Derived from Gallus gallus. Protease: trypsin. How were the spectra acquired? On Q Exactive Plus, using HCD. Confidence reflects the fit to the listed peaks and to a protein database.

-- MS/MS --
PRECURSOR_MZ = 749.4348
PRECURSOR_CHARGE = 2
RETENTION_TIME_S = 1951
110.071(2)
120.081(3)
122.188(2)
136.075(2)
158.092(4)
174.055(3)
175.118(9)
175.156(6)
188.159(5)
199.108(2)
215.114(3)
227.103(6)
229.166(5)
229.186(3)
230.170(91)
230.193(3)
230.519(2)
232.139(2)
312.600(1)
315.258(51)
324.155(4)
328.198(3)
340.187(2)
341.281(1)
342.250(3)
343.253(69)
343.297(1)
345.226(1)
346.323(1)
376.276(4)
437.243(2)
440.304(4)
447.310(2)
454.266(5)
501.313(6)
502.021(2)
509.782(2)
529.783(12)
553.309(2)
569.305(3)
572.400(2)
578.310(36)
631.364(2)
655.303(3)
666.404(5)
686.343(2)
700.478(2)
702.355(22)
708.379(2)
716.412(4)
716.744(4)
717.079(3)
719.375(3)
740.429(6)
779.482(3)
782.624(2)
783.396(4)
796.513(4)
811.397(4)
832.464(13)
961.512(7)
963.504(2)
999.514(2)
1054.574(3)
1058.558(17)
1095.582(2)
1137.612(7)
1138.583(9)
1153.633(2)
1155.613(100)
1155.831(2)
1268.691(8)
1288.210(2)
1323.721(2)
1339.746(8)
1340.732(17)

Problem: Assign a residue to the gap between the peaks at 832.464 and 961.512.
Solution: Here the gap is 129.048, a match for glutamate (E) with its residue mass of 129.043.

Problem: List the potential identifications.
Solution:
- (tmt)-LPPELW(diox)GVLGR, probability 0.90

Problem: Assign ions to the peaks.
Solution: 158.092 is y1-NH3 | 175.118 is y1 | 199.108 is internal PE-CO | 215.114 is y2-NH3 | 227.103 is internal PE | 230.170 is whole tag | 232.139 is y2 | 315.258 is a1 | 324.155 is internal PPE | 328.198 is y3-NH3 | 340.187 is internal PEL | 343.253 is b1 | 345.226 is y3 | 440.304 is b2 | 501.313 is y5 | 529.783 is y9^2 | 569.305 is y10-H2O^2 | 578.310 is y10^2 | 655.303 is internal PPELW(diox) | 666.404 is b4 | 702.355 is y6-NH3 | 719.375 is y6 | 740.429 is prec-H2O^2 | 779.482 is b5 | 832.464 is y7 | 961.512 is y8 | 1054.574 is b7 | 1058.558 is y9 | 1137.612 is y10-H2O | 1138.583 is y10-NH3 | 1153.633 is b8 | 1155.613 is y10